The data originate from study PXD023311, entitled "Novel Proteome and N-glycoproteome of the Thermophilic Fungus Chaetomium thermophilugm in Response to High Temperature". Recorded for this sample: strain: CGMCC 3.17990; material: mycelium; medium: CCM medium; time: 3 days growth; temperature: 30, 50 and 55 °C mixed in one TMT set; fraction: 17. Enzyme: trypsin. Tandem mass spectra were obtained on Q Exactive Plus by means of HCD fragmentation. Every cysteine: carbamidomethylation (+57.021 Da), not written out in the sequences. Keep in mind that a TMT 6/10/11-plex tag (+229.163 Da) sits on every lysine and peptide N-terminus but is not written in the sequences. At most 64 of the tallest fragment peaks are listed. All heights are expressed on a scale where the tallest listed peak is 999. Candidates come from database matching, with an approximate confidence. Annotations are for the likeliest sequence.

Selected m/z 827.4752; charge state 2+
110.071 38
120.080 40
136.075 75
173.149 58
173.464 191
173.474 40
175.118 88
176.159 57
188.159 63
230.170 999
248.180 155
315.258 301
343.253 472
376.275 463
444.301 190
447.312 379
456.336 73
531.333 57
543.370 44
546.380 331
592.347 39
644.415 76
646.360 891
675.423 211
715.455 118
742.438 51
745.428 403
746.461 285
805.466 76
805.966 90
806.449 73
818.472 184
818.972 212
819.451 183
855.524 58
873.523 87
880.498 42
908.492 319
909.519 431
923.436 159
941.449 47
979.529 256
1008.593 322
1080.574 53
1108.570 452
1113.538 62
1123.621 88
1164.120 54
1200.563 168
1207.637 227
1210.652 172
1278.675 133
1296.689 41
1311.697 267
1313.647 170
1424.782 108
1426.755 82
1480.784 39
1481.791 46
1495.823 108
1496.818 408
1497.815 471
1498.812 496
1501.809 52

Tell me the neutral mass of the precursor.
1652.936 Da; that is (m/z − 1.00728) times 2.

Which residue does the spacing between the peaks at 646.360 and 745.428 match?
The spacing comes out at 99.068. That corresponds to valine (V), residue mass 99.068.

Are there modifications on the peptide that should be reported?
Modifications to report: none.

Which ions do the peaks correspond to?
136.08  immonium Y
230.17  cleaved tag
315.26  a1
343.25  b1
376.28  y1
444.30  b2
447.31  y2
531.33  b3
546.38  y3
646.36  b4
675.42  y4
745.43  b5
746.46  y5
818.47  prec-18^2
818.97  prec-18^2+i
880.50  a6
908.49  b6
909.52  y6
979.53  b7
1008.59  y7
1080.57  a8
1108.57  b8
1123.62  y8
1207.64  b9
1210.65  y9
1278.68  b10
1311.70  y10

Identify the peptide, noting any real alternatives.
LTSDVYAEVAK [secure]

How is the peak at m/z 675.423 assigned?
It is y4 at m/z 675.423: the last 4 residues (EVAK), charge 1+.

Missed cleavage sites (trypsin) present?
No, none.

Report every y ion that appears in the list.
y1, y2, y3, y4, y5, y6, y7, y8, y9 and y10.